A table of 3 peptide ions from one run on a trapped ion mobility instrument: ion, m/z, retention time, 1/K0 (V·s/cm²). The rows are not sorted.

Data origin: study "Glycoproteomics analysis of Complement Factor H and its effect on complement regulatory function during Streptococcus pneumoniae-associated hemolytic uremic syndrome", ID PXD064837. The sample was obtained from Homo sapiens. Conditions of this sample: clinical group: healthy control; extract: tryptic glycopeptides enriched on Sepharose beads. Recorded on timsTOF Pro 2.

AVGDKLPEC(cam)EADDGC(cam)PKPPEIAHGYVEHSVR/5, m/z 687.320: 11.1 min, 1/K0 0.933
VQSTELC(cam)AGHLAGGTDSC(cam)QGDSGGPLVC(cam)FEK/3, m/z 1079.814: 14.1 min, 1/K0 1.014
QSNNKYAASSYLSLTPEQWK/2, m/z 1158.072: 15.1 min, 1/K0 1.186